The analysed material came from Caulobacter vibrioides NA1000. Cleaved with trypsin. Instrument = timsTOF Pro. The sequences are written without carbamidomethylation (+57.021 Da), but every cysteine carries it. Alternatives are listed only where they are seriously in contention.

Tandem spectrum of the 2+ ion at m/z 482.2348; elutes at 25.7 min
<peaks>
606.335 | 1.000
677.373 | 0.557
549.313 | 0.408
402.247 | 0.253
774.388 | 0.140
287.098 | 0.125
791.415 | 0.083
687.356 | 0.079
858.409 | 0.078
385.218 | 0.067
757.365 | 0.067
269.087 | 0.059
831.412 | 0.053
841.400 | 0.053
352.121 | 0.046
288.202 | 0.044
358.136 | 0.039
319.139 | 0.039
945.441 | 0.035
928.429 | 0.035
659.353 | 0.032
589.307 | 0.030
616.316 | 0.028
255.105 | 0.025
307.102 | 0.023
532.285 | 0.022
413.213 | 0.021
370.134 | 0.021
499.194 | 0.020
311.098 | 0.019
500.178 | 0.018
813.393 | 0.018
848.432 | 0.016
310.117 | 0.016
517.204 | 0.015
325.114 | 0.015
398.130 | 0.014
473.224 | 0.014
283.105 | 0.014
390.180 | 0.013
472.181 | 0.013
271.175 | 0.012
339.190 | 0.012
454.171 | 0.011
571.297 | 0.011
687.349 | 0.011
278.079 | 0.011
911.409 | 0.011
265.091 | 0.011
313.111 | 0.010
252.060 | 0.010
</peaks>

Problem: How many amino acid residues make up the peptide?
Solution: Residue count: 9.

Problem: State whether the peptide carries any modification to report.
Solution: No, there is none to report.

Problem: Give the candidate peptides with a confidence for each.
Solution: {"DGNAGFNIR": 0.99}

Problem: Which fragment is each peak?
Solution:
m/z 606.335: y_5
m/z 677.373: y_6
m/z 549.313: y_4
m/z 402.247: y_3
m/z 774.388: y_7-NH3
m/z 287.098: b_3
m/z 791.415: y_7
m/z 385.218: y_3-NH3
m/z 269.087: b_3-H2O
m/z 831.412: y_8-NH3
m/z 288.202: y_2
m/z 358.136: b_4
m/z 319.139: int GFN
m/z 589.307: y_5-NH3
m/z 532.285: y_4-NH3
m/z 848.432: y_8
m/z 398.130: b_5-NH3
m/z 390.180: int NAGF
m/z 271.175: y_2-NH3
m/z 339.190: y_6^2